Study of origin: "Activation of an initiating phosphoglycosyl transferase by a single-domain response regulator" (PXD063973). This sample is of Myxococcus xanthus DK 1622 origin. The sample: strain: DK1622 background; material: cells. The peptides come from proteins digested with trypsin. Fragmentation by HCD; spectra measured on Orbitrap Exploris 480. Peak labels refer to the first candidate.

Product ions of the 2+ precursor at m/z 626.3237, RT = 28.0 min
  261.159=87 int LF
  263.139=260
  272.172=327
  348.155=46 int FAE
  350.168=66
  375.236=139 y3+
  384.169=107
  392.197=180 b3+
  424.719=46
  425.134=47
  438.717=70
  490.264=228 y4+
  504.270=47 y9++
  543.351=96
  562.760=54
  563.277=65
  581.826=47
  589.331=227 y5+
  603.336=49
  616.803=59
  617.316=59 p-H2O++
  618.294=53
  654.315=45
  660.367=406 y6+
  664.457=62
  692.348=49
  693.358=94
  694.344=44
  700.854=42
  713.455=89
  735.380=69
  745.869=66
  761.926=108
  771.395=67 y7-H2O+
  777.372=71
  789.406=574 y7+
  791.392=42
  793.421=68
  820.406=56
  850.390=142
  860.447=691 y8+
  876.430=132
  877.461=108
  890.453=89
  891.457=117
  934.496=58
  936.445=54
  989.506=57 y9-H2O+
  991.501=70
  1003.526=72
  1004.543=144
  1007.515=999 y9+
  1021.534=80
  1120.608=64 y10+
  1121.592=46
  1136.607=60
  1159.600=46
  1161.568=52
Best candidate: MLFAEAVDTVR
Match confidence: confident
PTMs: none | Calculated monoisotopic mass: 1250.6329 Da | Error: -0.0 ppm | Explained intensity: 52% | Cleavages seen: 8 of 10 | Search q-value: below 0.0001 | Measured neutral mass: 1250.633 Da